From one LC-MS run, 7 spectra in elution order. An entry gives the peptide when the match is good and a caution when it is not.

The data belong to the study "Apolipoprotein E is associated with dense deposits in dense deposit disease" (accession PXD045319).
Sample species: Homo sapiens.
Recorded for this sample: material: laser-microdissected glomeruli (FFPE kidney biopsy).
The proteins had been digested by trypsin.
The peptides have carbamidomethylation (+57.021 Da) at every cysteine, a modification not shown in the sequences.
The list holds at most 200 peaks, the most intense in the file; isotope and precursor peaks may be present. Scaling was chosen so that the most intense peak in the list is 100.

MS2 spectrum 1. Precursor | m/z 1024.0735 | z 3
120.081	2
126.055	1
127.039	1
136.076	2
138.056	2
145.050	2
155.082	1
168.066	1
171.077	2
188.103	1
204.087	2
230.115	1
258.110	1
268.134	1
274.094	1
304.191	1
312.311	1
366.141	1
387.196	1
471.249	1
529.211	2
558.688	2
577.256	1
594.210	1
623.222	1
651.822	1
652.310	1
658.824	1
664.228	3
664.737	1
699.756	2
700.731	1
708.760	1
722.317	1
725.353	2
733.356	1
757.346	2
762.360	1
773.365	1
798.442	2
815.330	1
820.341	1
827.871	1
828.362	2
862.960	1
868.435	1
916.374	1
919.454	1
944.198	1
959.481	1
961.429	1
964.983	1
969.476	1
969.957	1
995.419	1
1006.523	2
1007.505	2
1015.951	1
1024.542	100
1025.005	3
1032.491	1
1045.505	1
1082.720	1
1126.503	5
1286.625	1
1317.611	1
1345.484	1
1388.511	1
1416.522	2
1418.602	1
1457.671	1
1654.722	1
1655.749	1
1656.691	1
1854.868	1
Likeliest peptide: CR(cit)PCDCHEAGTAPGVCDPLTGQCYCK (doubtful)
Peaks accounted for: y9 1126.503 | b11-H2O^2 664.228 | b12 1416.522 | imm. Y 136.076 | int PGVCD 529.211 | b8^2 558.688 | b12-H2O^2 699.756 | y14 1654.722 | b11 1345.484 | y7 916.374 | y14^2 827.871 | y6 815.330 | b9^2 594.210 | int EAG 258.110 | b12^2 708.760 | int AGT 230.115

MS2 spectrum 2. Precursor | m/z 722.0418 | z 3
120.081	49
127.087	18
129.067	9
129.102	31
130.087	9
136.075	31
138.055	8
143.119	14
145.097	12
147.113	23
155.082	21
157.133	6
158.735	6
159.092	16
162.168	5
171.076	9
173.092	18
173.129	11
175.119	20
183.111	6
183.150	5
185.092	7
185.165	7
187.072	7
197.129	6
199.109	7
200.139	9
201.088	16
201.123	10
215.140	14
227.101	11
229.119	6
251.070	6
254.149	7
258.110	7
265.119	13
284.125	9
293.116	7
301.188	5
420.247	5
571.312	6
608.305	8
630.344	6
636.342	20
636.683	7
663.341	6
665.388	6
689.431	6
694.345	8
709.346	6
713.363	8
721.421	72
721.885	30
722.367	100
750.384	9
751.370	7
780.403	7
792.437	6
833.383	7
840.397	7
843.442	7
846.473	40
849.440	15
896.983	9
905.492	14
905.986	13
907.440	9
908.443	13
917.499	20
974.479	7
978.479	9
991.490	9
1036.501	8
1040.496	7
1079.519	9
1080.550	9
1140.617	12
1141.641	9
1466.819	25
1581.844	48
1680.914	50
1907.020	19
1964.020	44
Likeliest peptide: unidentified

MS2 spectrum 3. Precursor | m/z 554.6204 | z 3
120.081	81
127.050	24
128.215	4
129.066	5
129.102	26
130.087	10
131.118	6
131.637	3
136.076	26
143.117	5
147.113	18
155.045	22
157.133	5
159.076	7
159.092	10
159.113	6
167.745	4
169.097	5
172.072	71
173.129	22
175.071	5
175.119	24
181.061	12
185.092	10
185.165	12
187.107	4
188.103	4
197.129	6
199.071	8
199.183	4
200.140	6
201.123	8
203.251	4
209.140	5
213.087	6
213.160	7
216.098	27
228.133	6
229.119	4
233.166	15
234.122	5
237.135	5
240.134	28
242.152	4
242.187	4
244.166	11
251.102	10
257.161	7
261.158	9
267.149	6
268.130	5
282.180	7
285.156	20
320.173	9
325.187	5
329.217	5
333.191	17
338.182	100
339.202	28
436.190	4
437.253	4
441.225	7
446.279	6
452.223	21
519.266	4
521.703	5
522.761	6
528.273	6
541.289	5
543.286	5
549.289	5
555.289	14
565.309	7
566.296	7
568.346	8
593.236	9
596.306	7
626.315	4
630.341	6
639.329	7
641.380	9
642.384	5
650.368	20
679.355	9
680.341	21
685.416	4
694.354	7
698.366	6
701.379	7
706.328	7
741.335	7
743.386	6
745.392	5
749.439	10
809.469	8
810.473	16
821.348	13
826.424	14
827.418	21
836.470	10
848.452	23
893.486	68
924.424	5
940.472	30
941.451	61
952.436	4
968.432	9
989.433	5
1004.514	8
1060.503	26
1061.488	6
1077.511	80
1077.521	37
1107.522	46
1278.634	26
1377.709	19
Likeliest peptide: GNLVSIHNFN(deam)INYR (tentative) or GNLVSIHN(deam)FNINYR (doubtful) or GNLVSIHNFNIN(deam)YR (doubtful) or GNLVSIHNFNINYR at M+1 (doubtful)
Organism: Homo sapiens
Peaks accounted for under the best match: y2 338.182 | imm. F 120.081 | b2 172.072 | y7 941.451 | imm. Y 136.076 | y10 1278.634 | y1 175.119 | b2-NH3 155.045 | y3 452.223 | y5 680.341 | y6 827.418 | b3 285.156 | y11 1377.709 | y2-H2O 320.173 | a3 257.161 | y4 565.309 | y9^2 596.306 | b3-H2O 267.149 | y8-NH3 1061.488 | b3-NH3 268.130 | y7-NH3 924.424 | int VSIH 437.253

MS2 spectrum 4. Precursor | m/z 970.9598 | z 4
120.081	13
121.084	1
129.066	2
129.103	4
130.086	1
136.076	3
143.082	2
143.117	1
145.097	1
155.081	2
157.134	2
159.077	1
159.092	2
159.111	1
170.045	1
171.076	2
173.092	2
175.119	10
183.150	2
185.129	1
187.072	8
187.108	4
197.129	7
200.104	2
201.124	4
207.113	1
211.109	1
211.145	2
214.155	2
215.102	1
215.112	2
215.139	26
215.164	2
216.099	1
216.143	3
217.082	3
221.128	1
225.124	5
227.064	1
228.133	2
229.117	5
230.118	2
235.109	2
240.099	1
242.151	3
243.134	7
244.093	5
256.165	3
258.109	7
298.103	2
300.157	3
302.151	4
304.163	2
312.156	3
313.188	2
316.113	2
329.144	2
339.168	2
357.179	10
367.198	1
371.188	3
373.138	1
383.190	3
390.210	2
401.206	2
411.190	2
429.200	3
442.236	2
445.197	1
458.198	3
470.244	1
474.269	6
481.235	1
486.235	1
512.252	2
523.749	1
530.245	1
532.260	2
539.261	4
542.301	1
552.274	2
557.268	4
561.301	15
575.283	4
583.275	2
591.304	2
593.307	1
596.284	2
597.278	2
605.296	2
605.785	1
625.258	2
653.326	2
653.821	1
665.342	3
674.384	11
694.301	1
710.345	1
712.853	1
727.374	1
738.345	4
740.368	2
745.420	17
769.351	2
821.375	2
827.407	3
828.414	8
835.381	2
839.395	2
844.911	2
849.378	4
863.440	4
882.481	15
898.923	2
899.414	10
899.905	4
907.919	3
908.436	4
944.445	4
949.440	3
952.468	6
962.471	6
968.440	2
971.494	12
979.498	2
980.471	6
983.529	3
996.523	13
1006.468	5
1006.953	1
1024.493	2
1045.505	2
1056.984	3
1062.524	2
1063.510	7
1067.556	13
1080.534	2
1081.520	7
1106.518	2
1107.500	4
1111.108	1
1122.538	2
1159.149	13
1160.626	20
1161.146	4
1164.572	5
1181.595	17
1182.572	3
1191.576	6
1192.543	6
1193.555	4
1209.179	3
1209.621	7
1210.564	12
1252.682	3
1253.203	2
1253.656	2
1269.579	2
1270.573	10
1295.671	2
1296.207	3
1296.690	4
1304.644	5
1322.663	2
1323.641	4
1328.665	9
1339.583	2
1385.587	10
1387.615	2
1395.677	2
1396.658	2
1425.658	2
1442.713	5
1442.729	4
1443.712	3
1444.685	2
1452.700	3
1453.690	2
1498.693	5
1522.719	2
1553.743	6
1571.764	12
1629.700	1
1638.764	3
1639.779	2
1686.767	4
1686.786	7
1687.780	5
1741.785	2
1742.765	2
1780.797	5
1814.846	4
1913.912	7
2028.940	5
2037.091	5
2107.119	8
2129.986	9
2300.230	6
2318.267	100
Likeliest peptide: EIGEATEHLTQ(deam)LEADLTDVQDENFNANHALSGLER (fairly confident)
Calculated mass: 3879.8035 Da | Share of listed intensity explained: 50% | Organism: Homo sapiens | Residues the ladder does not order: E1-I2, A5-L9, A14-D15, G32-L33
Peaks accounted for: a2 215.139 | y7 745.420 | y11 1181.595 | y8 882.481 | y5 561.301 | y10 1067.556 | y9 996.523 | imm. F 120.081 | y14 1571.764 | b11 1210.564 | y6 674.384 | y1 175.119 | y16-NH3^2 899.414 | y23-H2O^2 1270.573 | y19 2129.986 | y12 1328.665 | int GE 187.072 | b10-H2O 1063.510 | b10 1081.520 | y15 1686.786 | y17 1913.912 | int GEA 258.109 | b2 243.134 | b9-H2O 962.471 | b9 980.471 | b11-H2O 1192.543 | y4 474.269 | y14-H2O 1553.743 | y18 2028.940 | y18-NH3^2 1006.468 | b33-NH3^2 1780.797 | y13 1442.713 | int DL 229.117 | b2-H2O 225.124 | y15 isotope 1687.780 | y11-NH3 1164.572 | int QD 244.093 | b11-H2O isotope 1193.555 | int LS 201.124 | b8-H2O 849.378 | y16 1814.846 | b30^3 1107.500 | int DV-CO 187.108 | b12 1323.641 | b4 429.200 | y19-NH3^2 1056.984 | y13 isotope 1443.712 | y16^2 907.919 | a11 1182.572 | int TD 217.082 | b15 1638.764 | b3 300.157 | a2 isotope 216.143 | b13 1452.700 | y2 304.163 | int AT 173.092 | y15-NH3^2 835.381 | b11-NH3^2 597.278 | int VQ 228.133 | int EAD 316.113 | b4-H2O 411.190 | y16-H2O^2 898.923 | int EAD-H2O 298.103 | int AL-CO 157.134 | y11^2 591.304 | b6-H2O 583.275 | int AT-H2O 155.081 | int DL isotope 230.118 | b12-H2O^2 653.326 | y9-NH3 979.498 | b15 isotope 1639.779 | b10-H2O^2 532.260 | a4 401.206 | b11^2 605.785 | int DV 215.102 | int QDE 373.138 | int QD-CO 216.099 | y13-H2O^2 712.853 | int AL 185.129 | imm. F isotope 121.084 | int AT-CO 145.097 | int GE-CO 159.077 | int DLTD 445.197 | int GEA-H2O 240.099

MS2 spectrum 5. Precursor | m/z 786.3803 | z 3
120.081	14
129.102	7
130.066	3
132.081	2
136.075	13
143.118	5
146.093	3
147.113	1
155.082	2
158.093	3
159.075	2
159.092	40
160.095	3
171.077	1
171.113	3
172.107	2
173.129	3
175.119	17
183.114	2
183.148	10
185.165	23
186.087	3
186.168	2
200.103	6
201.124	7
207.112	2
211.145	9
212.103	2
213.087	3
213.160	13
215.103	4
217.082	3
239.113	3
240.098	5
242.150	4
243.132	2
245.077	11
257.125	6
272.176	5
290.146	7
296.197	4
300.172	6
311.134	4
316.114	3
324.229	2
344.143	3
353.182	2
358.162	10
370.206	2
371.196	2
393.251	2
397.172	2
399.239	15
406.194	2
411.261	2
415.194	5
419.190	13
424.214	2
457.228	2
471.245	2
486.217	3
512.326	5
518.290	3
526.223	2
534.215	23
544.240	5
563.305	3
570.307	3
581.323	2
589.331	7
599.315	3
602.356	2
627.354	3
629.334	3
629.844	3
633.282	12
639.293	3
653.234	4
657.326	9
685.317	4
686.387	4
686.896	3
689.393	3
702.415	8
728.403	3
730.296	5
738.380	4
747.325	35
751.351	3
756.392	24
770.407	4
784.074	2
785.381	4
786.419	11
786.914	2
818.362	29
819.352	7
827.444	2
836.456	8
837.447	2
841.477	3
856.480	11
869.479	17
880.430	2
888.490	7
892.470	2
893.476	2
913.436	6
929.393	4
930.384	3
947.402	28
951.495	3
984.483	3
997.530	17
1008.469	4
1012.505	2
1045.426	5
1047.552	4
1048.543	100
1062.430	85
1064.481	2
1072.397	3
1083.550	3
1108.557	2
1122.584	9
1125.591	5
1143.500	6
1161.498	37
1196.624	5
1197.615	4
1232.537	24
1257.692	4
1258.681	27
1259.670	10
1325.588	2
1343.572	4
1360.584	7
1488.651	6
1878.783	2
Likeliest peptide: unknown

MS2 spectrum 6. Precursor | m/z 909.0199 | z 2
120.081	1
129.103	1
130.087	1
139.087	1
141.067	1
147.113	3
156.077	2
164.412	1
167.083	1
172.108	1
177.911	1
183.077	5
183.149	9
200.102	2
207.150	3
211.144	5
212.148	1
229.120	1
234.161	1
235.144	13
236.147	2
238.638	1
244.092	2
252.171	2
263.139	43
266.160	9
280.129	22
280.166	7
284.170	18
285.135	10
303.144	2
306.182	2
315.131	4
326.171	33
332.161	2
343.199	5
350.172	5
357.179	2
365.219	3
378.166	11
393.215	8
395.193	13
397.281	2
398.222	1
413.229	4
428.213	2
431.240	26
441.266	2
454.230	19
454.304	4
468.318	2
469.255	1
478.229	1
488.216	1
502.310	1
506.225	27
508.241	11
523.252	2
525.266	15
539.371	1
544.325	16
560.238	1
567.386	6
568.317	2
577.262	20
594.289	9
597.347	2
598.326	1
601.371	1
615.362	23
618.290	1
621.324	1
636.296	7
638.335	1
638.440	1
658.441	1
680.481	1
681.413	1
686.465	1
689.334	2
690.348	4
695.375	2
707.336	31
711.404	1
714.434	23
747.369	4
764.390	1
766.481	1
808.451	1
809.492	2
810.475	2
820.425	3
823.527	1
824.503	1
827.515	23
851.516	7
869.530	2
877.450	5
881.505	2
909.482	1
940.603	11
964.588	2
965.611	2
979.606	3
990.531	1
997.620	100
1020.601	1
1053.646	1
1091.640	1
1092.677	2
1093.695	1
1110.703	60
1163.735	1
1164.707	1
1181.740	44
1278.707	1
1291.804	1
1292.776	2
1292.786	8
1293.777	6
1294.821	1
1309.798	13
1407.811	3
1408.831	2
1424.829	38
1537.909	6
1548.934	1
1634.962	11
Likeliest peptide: unidentified

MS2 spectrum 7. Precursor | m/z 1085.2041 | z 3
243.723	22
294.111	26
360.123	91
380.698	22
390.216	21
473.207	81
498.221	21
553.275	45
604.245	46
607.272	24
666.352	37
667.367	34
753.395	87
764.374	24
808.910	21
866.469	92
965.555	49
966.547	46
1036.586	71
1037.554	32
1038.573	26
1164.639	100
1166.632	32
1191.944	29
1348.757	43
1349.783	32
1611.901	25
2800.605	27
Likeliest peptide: MTQ(deam)IMFETFN(deam)VPAMYVAIQAVLSLYASGR (doubtful)
Peaks accounted for: y11 1164.639 | y8 866.469 | y7 753.395 | y10 1036.586 | y9 965.555 | y5 553.275 | y13 1348.757 | y6 666.352 | y4 390.216